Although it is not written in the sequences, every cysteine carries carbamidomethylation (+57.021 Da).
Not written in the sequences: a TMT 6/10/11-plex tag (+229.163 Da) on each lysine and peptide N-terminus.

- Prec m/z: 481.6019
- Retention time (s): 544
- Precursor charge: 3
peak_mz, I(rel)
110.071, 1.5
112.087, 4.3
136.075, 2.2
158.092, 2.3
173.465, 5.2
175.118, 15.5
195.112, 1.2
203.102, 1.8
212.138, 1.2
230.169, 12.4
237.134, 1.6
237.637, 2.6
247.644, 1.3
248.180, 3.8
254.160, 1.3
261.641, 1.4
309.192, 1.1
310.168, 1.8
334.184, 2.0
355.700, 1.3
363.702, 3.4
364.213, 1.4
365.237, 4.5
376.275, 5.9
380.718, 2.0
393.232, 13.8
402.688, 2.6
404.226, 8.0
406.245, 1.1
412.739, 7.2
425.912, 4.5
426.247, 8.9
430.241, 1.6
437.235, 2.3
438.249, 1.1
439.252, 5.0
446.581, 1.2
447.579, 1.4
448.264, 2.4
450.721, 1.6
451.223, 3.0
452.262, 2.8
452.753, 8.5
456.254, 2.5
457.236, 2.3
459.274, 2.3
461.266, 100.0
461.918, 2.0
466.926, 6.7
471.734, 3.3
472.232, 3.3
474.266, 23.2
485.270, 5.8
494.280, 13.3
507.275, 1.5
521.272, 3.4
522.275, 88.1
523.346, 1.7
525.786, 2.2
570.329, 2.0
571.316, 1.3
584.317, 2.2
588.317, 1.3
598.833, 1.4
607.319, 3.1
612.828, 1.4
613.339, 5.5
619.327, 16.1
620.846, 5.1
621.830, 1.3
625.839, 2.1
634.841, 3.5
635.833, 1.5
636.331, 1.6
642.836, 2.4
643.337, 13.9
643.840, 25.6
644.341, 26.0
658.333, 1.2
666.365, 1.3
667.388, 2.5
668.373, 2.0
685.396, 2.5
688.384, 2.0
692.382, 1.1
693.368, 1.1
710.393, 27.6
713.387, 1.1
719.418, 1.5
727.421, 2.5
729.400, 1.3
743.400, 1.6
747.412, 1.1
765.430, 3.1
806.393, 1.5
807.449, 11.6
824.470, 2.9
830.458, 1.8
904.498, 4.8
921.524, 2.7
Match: YEPPPRPTTR
Reliability: 0.99
Other possibilities: nothing close
Mods: only the fixed ones | Chemical formula: C62[13C]4H104N17[15N]O18 | Monoisotopic mass: 1441.7881 Da | Bond coverage: 7 of 9 | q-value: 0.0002 | Protein: 26S proteasome regulatory subunit 4 homolog (CTHT_0068820, G0SH60) | Observed mass: 1441.784 Da
Peak labels: 175.118 y1, 474.266 y4, 237.637 y4++, 727.421 y6, 364.213 y6++, 824.470 y7, 412.739 y7++, 921.524 y8, 461.266 y8++, 525.786 y9++, 393.232 b1, 522.275 b2, 619.327 b3, 485.270 b6++, 584.317 b8++, 634.841 b9++, 158.092 y1-NH3, 456.254 y4-H2O, 457.236 y4-NH3, 613.339 y5-NH3, 710.393 y6-NH3, 355.700 y6-NH3++, 807.449 y7-NH3, 404.226 y7-NH3++, 904.498 y8-NH3, 452.262 y8-H2O++, 452.753 y8-NH3++, 625.839 b9-H2O++, 365.237 a1, 494.280 a2, 195.112 int PP, 203.102 int TT, 254.160 int PR, 448.264 int PPPR, 112.087 immonium R-NH3, 136.075 immonium Y, 230.169 cleaved tag

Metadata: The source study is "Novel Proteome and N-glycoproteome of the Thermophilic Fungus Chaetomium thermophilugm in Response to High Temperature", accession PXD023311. Origin (species): Thermochaetoides thermophila. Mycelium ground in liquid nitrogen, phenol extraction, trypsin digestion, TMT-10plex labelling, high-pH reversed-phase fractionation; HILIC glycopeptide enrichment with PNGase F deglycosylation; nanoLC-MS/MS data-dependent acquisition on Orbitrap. Recorded for this sample: strain: CGMCC 3.17990; material: mycelium; medium: CCM medium; time: 3 days growth; temperature: 30, 50 and 55 °C mixed in one TMT set; fraction: 10. Digestion of the proteins employed trypsin. Precursors were fragmented using HCD; instrument: Q Exactive Plus.